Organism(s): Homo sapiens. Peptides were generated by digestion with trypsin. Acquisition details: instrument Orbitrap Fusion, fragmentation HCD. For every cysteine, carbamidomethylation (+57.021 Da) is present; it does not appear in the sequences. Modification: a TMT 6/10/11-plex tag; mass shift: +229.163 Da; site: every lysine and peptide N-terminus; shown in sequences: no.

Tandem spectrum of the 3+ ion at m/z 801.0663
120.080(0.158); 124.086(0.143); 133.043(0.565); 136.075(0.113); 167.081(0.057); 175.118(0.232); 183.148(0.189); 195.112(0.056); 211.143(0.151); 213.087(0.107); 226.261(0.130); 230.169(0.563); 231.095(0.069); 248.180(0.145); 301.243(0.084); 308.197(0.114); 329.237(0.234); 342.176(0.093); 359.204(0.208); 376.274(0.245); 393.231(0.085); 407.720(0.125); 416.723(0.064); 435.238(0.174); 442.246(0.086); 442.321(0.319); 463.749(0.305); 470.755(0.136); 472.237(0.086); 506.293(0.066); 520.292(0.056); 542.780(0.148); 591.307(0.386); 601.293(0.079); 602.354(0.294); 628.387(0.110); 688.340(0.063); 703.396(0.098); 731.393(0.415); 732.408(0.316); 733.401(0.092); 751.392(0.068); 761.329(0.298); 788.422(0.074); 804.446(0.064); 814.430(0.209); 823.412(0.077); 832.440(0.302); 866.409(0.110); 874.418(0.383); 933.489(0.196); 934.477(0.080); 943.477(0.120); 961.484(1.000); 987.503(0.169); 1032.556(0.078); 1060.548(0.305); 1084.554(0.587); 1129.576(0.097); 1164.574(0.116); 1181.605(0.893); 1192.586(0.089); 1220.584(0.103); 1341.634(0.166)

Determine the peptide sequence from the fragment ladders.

The precursor is at m/z 801.0663, its charge is 3+, and its neutral mass is 2400.177 Da.

y ladder, starting at 19.018 for water plus a proton, read from the C-terminus:
y1 175.118: +156.100 = R
y3 359.204: +184.086 = a mass that would fit P + S
y ion 761.329: +402.125 = a gap, not read here
y ion 874.418: +113.089 = L/I
y ion 987.503: +113.085 = L/I
y ion 1084.554: +97.051 = P
y ion 1181.605: +97.051 = P
y ion 1341.634: +160.029 = C(+57.02)
Subtracting the last y ion from MH+: 1059.55 = a gap, not read here

Take a proton (1.007) as the start and read the b series from the N-terminus:
b1 329.237: +328.230 = V with the terminal +229.16
b2 442.321: +113.084 = L/I
b3 602.354: +160.033 = C(+57.02)
b4 731.393: +129.039 = E
b5 832.440: +101.047 = T
b6 961.484: +129.044 = E
b7 1060.548: +99.064 = V
b8 1220.584: +160.036 = C(+57.02)

Reading, N- to C-terminus: VLCETEVCPPLL{402.125}{184.086}R (unresolved stretches are given as masses). Mass does not tell L from I, so L stands for either.

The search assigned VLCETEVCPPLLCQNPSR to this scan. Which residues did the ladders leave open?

C[Carbamidomethyl]QN accounts for the 402.125 gap (calc. 402.132).
PS accounts for the 184.086 gap (calc. 184.085).
The peptide's calculated mass is 2400.180 Da.

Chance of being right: 0.99
Peaks accounted for:
m/z 133.043: imm. C(cam)
m/z 175.118: y(1)
m/z 183.148: int. PL-CO
m/z 195.112: int. PP
m/z 211.143: int. PL
m/z 213.087: int. ET-H2O
m/z 230.169: whole tag
m/z 231.095: int. ET
m/z 301.243: a(1)
m/z 308.197: int. PPL
m/z 329.237: b(1)
m/z 342.176: y(3)-NH3
m/z 359.204: y(3)
m/z 442.321: b(2)
m/z 542.780: y(9)^2+
m/z 591.307: y(10)^2+
m/z 602.354: b(3)
m/z 703.396: a(4)
m/z 731.393: b(4)
m/z 761.329: y(6)
m/z 804.446: a(5)
m/z 814.430: b(5)-H2O
m/z 832.440: b(5)
m/z 874.418: y(7)
m/z 933.489: a(6)
m/z 943.477: b(6)-H2O
m/z 961.484: b(6)
m/z 987.503: y(8)
m/z 1032.556: a(7)
m/z 1060.548: b(7)
m/z 1084.554: y(9)
m/z 1164.574: y(10)-NH3
m/z 1181.605: y(10)
m/z 1192.586: a(8)
m/z 1220.584: b(8)
m/z 1341.634: y(11)